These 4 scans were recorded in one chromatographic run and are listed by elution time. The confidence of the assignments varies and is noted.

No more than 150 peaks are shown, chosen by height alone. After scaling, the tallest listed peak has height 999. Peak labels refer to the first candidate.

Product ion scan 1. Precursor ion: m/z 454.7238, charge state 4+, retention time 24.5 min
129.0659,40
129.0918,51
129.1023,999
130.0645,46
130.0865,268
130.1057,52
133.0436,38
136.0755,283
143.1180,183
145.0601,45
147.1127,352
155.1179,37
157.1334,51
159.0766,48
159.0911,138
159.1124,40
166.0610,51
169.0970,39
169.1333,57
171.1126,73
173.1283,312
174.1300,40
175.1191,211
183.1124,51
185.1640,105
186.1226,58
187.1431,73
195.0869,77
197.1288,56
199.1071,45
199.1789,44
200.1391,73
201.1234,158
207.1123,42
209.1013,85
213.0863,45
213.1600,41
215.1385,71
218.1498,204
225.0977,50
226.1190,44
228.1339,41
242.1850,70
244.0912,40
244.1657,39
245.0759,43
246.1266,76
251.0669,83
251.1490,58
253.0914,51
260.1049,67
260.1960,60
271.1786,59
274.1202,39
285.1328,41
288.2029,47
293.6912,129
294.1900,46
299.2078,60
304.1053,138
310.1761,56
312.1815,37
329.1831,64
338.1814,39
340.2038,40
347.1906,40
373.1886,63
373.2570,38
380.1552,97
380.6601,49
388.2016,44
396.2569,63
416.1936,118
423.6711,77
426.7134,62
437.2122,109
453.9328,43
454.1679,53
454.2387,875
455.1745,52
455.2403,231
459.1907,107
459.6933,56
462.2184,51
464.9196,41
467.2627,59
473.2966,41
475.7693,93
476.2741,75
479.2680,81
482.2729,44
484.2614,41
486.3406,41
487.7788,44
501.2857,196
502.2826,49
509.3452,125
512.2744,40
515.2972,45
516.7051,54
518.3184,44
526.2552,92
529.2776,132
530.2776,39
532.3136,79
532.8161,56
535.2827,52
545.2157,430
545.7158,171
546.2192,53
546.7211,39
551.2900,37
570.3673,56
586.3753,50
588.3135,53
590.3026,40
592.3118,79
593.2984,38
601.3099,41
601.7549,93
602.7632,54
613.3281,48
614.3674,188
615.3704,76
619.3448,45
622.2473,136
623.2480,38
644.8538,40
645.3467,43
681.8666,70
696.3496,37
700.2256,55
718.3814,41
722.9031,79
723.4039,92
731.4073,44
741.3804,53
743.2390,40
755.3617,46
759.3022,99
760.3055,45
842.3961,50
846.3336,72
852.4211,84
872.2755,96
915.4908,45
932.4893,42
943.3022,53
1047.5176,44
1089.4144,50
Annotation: y1 +K at 147.1127, y2 +A at 218.1498, y3 +E at 347.1906, y4 +D at 462.2184, y5 +C(+57.02) at 622.2473, y6 +H at 759.3022, y6^2+ at 380.1552, y7 +S at 846.3336, y7^2+ at 423.6711, y8^2+ +A at 459.1907, y9^2+ +D at 516.7051, y10 +G at 1089.4144, y10^2+ at 545.2157, y11^2+ +L at 601.7549, b2 +LK at 242.1850, b4 +VC(+57.02) at 501.2857, b4^2+ at 251.1490, b5 +I at 614.3674, b10^2+ at 529.2776, y1-18 at 129.1023, y1-17 at 130.0865, y2-18 at 200.1391, y2-17 at 201.1234, y3-18 at 329.1831, b4-17 at 484.2614, a5 at 586.3753, GDA internal at 244.0912, VC(+57.02)I internal at 373.1886, KVC(+57.02) internal at 388.2016, imm(C(cam)) at 133.0436, y1-18 M+1 at 130.1057, y6^2+ M+1 at 380.6601, y8^2+ M+1 at 459.6933, y10^2+ M+1 at 545.7158, y10^2+ M+2 at 546.2192, y10^2+ M+3 at 546.7211, b5 M+1 at 615.3704, y5 M+1 at 623.2480, y6 M+1 at 760.3055
Peptide matches:
1) LKVC(+57.02)ILGDASHC(+57.02)DEAK [secure, 99%]
Modifications: carbamidomethylation on C4 and carbamidomethylation on C12 | Precursor error: +0.3 ppm | Explained intensity: 38% | Cleavages seen: 13 of 15 | Source protein: Ribosomal protein (PMEA_00023668, A0AAU9XGT3) | Precursor neutral mass: 1814.866 Da

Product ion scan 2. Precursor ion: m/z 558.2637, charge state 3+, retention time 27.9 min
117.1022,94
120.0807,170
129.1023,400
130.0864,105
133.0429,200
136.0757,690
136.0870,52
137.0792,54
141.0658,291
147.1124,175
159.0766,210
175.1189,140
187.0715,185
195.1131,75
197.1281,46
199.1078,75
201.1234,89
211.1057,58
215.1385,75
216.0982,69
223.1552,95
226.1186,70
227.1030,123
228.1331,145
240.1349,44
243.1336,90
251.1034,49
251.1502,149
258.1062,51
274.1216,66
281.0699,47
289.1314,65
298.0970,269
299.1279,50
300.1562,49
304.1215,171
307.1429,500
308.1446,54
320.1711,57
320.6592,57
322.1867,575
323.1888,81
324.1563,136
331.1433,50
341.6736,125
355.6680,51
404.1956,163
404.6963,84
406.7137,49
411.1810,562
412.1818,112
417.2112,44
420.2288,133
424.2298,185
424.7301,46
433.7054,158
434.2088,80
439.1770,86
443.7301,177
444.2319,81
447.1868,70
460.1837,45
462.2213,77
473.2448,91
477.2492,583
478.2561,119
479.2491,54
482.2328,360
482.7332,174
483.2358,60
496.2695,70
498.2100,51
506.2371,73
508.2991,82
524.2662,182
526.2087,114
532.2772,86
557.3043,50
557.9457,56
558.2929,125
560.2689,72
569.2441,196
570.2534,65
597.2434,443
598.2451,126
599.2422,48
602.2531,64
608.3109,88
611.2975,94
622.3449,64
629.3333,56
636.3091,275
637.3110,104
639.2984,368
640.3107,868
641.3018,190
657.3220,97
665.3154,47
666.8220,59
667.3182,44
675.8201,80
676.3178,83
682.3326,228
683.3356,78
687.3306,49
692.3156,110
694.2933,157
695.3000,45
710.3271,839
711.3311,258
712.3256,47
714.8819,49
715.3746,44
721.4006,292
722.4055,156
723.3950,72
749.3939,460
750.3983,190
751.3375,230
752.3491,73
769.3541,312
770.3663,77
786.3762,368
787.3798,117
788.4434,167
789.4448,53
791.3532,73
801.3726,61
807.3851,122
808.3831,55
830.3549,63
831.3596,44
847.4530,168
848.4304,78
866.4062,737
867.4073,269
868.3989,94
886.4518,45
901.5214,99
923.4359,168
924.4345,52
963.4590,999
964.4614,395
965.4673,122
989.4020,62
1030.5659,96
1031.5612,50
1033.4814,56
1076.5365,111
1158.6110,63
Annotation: y1 +R at 175.1189, y2 +F at 322.1867, y4 +DC(+57.02) at 597.2434, y4^2+ at 299.1279, y5 +I at 710.3271, y5^2+ at 355.6680, y7 +GV at 866.4062, y7^2+ at 433.7054, b7 at 807.3851, b7^2+ at 404.1956, b9 +GV at 963.4590, b9^2+ at 482.2328, b10 +I at 1076.5365, b12^2+ +DC(+57.02) at 676.3178, y5-18 at 692.3156, imm(F) at 120.0807, imm(C(cam)) at 133.0429, imm(Y) at 136.0757, imm(Y) M+1 at 137.0792, y2 M+1 at 323.1888, b7^2+ M+1 at 404.6963, y7^2+ M+1 at 434.2088, b9^2+ M+1 at 482.7332, b9^2+ M+2 at 483.2358, y4 M+1 at 598.2451, y5 M+1 at 711.3311, b7 M+1 at 808.3831, y7 M+1 at 867.4073, b9 M+1 at 964.4614, b9 M+2 at 965.4673
Peptide matches:
1) SGQQSYRGVIDC(+57.02)FR [favoured, 65%]
Precursor neutral mass: 1671.769 Da

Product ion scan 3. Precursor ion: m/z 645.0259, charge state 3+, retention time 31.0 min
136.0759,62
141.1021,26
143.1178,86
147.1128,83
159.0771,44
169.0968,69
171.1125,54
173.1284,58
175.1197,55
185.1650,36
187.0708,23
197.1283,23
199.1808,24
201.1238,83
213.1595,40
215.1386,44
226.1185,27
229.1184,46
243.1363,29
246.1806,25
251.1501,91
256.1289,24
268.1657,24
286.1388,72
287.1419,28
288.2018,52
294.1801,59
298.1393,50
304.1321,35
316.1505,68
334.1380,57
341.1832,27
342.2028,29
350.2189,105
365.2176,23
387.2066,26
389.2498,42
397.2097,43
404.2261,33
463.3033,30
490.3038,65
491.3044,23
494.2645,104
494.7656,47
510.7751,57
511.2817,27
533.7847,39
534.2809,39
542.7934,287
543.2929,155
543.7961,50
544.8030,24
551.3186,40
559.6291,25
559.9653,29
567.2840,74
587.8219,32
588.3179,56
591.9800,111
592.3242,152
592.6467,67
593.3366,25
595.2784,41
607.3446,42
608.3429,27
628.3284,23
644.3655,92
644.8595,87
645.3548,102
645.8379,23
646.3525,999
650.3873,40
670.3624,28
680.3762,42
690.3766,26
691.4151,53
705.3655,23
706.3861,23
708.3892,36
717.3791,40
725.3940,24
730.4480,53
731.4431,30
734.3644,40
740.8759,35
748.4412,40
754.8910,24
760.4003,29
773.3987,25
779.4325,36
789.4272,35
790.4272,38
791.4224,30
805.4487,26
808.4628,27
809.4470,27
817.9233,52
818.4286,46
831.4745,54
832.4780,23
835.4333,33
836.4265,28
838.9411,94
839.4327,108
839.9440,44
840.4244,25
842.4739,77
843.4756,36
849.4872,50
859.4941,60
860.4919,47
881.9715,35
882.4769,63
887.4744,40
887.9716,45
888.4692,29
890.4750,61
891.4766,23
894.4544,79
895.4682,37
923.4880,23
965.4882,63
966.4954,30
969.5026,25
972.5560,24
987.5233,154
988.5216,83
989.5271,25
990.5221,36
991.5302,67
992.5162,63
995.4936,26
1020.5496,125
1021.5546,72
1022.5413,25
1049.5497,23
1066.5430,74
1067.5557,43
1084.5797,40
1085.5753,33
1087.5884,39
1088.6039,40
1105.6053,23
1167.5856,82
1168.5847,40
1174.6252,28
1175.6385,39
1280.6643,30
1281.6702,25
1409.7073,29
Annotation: y1 +K at 147.1128, y2 +V at 246.1806, y3^2+ +F at 197.1283, y4 +P at 490.3038, y7 +GNQ at 789.4272, y8 +T at 890.4750, y9 +P at 987.5233, y9^2+ at 494.2645, y10 +P at 1084.5797, y10^2+ at 542.7934, b2 +LH at 251.1501, b3 +V at 350.2189, b4 +I at 463.3033, b6 +EV at 691.4151, b7 +G at 748.4412, b8 +T at 849.4872, y10-18^2+ at 533.7847, y10-17^2+ at 534.2809, b8-18 at 831.4745, b12-18^2+ at 592.3242, b16-18^2+ at 835.4333, EVG internal at 286.1388, VIE internal at 342.2028, TPPT internal at 397.2097, EVG internal M+1 at 287.1419, y4 M+1 at 491.3044, y9^2+ M+1 at 494.7656, y10^2+ M+1 at 543.2929, y10^2+ M+2 at 543.7961, b8-18 M+1 at 832.4780, y8 M+1 at 891.4766, y9 M+1 at 988.5216, y9 M+2 at 989.5271, y10 M+1 at 1085.5753
Peptide matches:
1) LHVIEVGTPPTGNQPFVK [secure, 99%]
Modifications: none | Precursor error: +4.6 ppm | Explained intensity: 27% | Cleavages seen: 13 of 17 | Precursor neutral mass: 1932.056 Da
Probably co-isolated: TGPPAVELTTADEVKEFK (3+, m/z 644.67): b2 at 159.0771, b3 at 256.1289, y2 at 294.1801, y4 at 551.3186, y5 at 650.3873, y6 at 779.4325, y7 at 894.4544, y8 at 965.4882, y9 at 1066.5430, y10 at 1167.5856

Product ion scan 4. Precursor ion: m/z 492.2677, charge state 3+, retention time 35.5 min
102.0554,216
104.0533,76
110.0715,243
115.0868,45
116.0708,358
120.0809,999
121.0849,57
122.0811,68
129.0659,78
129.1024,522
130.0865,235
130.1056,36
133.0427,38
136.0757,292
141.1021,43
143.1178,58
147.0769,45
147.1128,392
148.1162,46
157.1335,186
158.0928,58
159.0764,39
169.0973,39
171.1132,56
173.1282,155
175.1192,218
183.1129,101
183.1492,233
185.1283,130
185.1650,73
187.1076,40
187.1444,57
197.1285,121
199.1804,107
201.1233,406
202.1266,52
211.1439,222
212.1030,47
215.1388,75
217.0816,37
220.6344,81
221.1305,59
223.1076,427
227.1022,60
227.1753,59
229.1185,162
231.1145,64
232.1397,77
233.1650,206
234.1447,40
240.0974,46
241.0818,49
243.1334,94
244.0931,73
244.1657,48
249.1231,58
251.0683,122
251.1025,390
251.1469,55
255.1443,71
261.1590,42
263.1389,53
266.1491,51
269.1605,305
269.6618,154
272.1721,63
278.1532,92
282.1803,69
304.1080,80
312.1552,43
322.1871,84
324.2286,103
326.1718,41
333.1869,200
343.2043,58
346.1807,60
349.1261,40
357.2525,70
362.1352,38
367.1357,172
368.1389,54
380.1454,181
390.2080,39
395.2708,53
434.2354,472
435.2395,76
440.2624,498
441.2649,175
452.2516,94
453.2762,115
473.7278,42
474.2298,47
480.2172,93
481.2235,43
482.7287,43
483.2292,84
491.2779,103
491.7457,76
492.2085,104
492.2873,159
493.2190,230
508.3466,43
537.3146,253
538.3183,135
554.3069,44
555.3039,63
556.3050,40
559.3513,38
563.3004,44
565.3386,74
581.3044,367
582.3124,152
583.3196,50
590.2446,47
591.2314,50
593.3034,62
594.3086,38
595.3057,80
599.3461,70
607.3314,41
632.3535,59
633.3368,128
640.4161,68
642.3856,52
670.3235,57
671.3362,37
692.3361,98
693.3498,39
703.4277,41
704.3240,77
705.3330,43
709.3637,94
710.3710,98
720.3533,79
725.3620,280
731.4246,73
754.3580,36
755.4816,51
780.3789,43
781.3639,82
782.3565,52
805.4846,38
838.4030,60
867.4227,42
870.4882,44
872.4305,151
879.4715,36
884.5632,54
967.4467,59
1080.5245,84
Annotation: y1 +R at 175.1192, y2 +G at 232.1397, y3 +T at 333.1869, y4 +T at 434.2354, y5 +F at 581.3044, y6 +Q at 709.3637, y7 +E at 838.4030, y8 +E at 967.4467, y9 +L at 1080.5245, b2 +IA at 185.1283, b3 +P at 282.1803, b4 +L at 395.2708, b5 +L at 508.3466, y1-17 at 158.0928, y5-18 at 563.3004, y6-17 at 692.3361, y6-18^2+ at 346.1807, a2 at 157.1335, PLL internal at 324.2286, PLLEE internal at 582.3124, PLLEEQ internal at 710.3710, imm(E) at 102.0554, imm(F) at 120.0809, imm(F) M+1 at 121.0849, y4 M+1 at 435.2395, PLLEE internal M+1 at 583.3196
Peptide matches:
1) IAPLLEEQFTTGR [secure, 99%]
Modifications: none | Precursor error: -1.0 ppm | Explained intensity: 24% | Cleavages seen: 11 of 12 | Precursor neutral mass: 1473.781 Da

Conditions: Source species: Pocillopora acuta. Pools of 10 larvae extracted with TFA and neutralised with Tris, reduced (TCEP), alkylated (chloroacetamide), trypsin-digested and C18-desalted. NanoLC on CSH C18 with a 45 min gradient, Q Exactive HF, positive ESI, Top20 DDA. Experimental condition: material: whole larvae (pool of 10); time: planula larva. The protease used was trypsin. For these measurements the instrument was Q Exactive HF and fragmentation was done by HCD.